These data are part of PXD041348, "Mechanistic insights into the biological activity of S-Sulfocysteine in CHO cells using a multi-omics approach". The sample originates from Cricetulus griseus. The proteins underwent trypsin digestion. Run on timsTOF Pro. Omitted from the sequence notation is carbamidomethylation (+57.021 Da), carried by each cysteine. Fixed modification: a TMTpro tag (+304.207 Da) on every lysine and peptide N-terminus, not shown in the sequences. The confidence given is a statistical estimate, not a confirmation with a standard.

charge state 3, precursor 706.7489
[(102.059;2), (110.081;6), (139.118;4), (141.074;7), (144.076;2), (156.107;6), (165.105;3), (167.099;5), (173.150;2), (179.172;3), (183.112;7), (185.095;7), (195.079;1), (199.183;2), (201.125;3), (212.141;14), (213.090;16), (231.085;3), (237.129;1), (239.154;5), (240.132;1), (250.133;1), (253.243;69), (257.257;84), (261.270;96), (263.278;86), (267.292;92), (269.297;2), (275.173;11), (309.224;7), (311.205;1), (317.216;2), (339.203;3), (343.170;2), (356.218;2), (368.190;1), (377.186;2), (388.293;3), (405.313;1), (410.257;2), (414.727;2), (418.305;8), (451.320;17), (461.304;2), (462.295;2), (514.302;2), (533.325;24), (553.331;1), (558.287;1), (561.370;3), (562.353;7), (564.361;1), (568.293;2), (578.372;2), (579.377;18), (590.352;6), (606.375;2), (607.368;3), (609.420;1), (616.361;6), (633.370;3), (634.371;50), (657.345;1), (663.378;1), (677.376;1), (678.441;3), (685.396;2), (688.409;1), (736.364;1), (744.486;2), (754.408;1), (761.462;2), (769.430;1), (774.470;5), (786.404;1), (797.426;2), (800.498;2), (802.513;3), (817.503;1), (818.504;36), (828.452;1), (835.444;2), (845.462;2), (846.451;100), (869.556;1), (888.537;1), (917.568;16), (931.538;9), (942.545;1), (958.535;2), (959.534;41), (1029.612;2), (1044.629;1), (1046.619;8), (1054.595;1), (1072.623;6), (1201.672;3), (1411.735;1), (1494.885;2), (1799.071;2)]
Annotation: 451.32 -> y1 +K; 579.38 -> y2 +Q; 678.44 -> y3 +V; 818.50 -> y5 +GT[Dehydrated]; 917.57 -> y6 +V; 1046.62 -> y7 +E; 533.33 -> b2 +LD; 634.37 -> b3 +T; 846.45 -> b5 +PD; 959.53 -> b6 +L; 1072.62 -> b7 +L; 1201.67 -> b8 +E; 561.37 -> y2-18; 562.35 -> y2-17; 800.50 -> y5-18; 685.40 -> y10-18^2; 616.36 -> b3-18; 1054.60 -> b7-18; 606.38 -> a3; 931.54 -> a6; 1044.63 -> a7; 240.13 -> VGT[Dehydrated] internal; 339.20 -> VGT[Dehydrated]V internal; 356.22 -> LLE internal; 368.19 -> GT[Dehydrated]VQ internal; 568.29 -> PDLLE internal
Matches: {"LDTPDLLEVGT[Dehydrated]VQK": 0.85}
Chemical formula: C83[13C]14H162N18[15N]4O29 | Calculated mass: 2117.2229 Da | Matched intensity: 36% | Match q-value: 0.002 | Taxon: Cricetulus griseus | Measured neutral mass: 2117.225 Da